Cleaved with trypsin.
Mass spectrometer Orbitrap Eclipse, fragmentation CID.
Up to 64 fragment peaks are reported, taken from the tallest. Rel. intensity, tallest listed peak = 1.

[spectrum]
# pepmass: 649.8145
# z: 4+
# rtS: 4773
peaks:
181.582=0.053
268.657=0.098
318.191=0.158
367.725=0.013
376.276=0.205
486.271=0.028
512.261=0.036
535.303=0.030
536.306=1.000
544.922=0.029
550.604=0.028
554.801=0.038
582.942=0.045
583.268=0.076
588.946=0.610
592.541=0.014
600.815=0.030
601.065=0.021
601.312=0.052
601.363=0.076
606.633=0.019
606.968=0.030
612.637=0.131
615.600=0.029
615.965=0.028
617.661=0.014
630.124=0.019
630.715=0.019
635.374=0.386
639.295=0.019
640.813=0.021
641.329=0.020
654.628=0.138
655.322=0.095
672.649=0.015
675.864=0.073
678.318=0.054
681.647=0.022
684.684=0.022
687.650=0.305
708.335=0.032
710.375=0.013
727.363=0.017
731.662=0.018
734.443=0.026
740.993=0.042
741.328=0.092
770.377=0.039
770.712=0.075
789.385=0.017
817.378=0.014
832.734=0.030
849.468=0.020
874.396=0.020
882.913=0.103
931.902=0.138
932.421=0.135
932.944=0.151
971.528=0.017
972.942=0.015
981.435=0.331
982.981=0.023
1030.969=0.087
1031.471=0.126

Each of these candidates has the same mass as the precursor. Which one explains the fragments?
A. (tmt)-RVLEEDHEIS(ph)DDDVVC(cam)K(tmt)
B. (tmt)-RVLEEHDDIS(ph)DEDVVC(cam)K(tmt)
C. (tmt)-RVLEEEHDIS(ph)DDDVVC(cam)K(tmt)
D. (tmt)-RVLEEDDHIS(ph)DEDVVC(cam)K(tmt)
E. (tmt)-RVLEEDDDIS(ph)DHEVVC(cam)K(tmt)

(tmt)-RVLEEDHEIS(ph)DDDVVC(cam)K(tmt), labeled A. Matched fragment ions of the b and y series: 21 for A, 17 for B, 18 for C, 18 for D and 16 for E.

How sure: near certain
Fragment ions: y1 at 376.276, y2 at 536.306, y2^2+ at 268.657, y3 at 635.374, y3^2+ at 318.191, y4 at 734.443, y4^2+ at 367.725, y5 at 849.468, b6 at 971.528, b6^2+ at 486.271, b7^2+ at 554.801, b9^2+ at 675.864, b11^3+ at 544.922, b12^2+ at 874.396, b12^3+ at 583.268, b13^2+ at 931.902, b14^2+ at 981.435, b14^3+ at 654.628, b15^2+ at 1030.969, b15^3+ at 687.650, b16^3+ at 740.993, b10-H3PO4^2+ at 710.375, b13-H3PO4^2+ at 882.913, b16^3+ isotope at 741.328, b15^2+ isotope at 1031.471